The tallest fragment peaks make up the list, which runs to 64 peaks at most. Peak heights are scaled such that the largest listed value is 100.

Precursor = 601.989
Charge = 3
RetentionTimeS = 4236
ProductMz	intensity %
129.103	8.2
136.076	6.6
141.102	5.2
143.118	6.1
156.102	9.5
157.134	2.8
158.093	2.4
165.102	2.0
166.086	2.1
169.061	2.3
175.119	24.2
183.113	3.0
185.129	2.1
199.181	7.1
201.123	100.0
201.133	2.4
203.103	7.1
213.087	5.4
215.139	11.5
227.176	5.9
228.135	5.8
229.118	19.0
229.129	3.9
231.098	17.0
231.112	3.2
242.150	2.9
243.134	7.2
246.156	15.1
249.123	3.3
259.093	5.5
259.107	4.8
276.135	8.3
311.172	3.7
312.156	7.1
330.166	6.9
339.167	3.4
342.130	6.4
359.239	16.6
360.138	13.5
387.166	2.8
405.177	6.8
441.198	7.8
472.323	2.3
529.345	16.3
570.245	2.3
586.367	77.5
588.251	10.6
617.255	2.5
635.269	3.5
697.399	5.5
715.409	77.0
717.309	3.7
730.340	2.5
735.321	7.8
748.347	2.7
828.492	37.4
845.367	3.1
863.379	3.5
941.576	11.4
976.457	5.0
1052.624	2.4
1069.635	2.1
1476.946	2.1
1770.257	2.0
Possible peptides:
1) DITEEFQILEGGLLAR 99%
Mods: none
Intensity explained: 88%
Bond coverage: 13 of 15
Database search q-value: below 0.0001
Protein: DNA-directed RNA polymerase subunit beta (rpoB, B6ENR3)
Location: 959-974
Fragment matches: 201.12 is a2, 586.37 is y6, 715.41 is y7, 828.49 is y8, 175.12 is y1, 229.12 is b2, 231.10 is internal-TE, 359.24 is y3, 529.35 is y5, 246.16 is y2, 360.14 is internal-TEE, 215.14 is internal-IT, 941.58 is y9, 588.25 is b5, 276.14 is internal-FQ, 441.20 is b4-H2O, 735.32 is b6, 243.13 is internal-LE, 312.16 is b3-H2O, 199.18 is internal-IL-CO, 203.10 is internal-TE-CO, 330.17 is b3, 405.18 is internal-EFQ, 342.13 is internal-TEE-H2O, 227.18 is internal-IL, 228.14 is internal-GGL, 697.40 is y7-H2O, 259.09 is internal-EE, 213.09 is internal-TE-H2O, 976.46 is b8, 229.13 is y2-NH3, 717.31 is b6-H2O, 863.38 is b7, 845.37 is b7-H2O, 242.15 is internal-QI, 157.13 is internal-LA-CO, 387.17 is internal-EFQ-H2O, 158.09 is y1-NH3, 570.25 is b5-H2O, 472.32 is y4, 185.13 is internal-LA, 1069.64 is y10

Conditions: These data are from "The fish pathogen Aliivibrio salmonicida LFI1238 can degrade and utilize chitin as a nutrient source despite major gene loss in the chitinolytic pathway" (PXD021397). Sample from Aliivibrio salmonicida LFI1238. Cultures in minimal medium with 1% beta-chitin harvested at mid-exponential phase; supernatant, pellet and chitin-bound fractions; BugBuster lysis, TCA precipitation, short SDS-gel cleanup, in-gel trypsin digestion, C18 ZipTip; label-free LC-MS/MS on Q Exactive. Sample conditions: strain: LFI1238; medium: minimal medium with 1% beta-chitin as sole carbon source; time: mid-exponential phase. Digest: trypsin. The instrument was Q Exactive, and the fragmentation method was HCD.